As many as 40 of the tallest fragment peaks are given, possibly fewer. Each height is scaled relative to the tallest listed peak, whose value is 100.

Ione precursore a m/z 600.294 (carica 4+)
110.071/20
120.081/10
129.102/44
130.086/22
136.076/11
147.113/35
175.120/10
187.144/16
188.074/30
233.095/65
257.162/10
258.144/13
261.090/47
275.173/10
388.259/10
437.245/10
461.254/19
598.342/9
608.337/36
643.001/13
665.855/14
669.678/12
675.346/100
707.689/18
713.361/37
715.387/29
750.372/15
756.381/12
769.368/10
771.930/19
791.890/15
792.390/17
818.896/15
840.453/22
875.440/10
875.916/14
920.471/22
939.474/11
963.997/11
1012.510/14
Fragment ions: 147.113 = y1 +K | 275.173 = y2 +Q | 388.259 = y3 +L | 608.337 = y11^2 | 665.855 = y12^2 +D | 715.387 = y13^2 +V | 771.930 = y14^2 +L | 840.453 = y15^2 +H | 920.471 = y16^2 +C[+57.0215] | 963.997 = y17^2 +S | 643.001 = y17^3 | 1012.510 = y18^2 +P | 675.346 = y18^3 | 713.361 = y19^3 +N | 756.381 = y20^3 +E | 261.090 = b2 +ME | 129.102 = y1-18 | 130.086 = y1-17 | 257.162 = y2-18 | 258.144 = y2-17 | 233.095 = a2 | 110.071 = imm. H
Peptide: MENPSC[+57.0215]HLVDASPSRETVLQK (prob. 99%)
Share of listed intensity explained: 70% | Bonds covered: 13 of 20 | From protein: UMP-CMP kinase 2, mitochondrial (Cmpk2, Q3U5Q7) | Organism: Mus musculus | Measured neutral mass: 2397.147 Da

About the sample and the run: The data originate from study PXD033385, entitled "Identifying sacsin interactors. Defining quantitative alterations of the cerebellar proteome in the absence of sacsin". The study covers Homo sapiens and Mus musculus. Sample conditions: strain: C57BL/6; material: cerebellum; genotype: wild type; extract: whole tissue lysate (8 M urea); method: Orbitrap Exploris 480. The proteins were cleaved with trypsin. Ion dissociation was performed by HCD.